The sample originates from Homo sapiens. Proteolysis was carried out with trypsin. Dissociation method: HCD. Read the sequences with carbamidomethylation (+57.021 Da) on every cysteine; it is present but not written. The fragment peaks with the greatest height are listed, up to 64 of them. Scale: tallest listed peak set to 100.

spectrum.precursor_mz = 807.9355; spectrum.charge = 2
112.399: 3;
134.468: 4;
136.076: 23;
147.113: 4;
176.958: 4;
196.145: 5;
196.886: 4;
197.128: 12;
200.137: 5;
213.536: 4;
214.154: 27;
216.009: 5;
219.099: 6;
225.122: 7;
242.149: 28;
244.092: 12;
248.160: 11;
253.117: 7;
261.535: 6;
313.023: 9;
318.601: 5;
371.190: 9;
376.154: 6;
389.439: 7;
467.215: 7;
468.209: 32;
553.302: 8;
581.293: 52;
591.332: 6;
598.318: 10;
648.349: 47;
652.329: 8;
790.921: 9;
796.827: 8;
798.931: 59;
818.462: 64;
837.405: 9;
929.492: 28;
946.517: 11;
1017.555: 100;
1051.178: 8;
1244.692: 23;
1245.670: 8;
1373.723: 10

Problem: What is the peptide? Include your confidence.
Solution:
  QLENIAQGIGTELTK [0.99]

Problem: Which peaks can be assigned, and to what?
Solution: {"y1": 147.113, "a2": 214.154, "b2-17": 225.122, "b2": 242.149, "internal-EN": 244.092, "y2": 248.160, "b3": 371.190, "b4-17": 468.209, "b5-17": 581.293, "y5": 591.332, "b5": 598.318, "y6": 648.349, "b6-17": 652.329, "p-18^2": 798.931, "y8": 818.462, "b8-17": 837.405, "y9-17": 929.492, "y9": 946.517, "y10": 1017.555, "y12": 1244.692, "y13": 1373.723}

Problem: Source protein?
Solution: Serine/threonine-protein phosphatase 4 regulatory subunit 4 (PPP4R4, Q6NUP7), residues 235 to 249.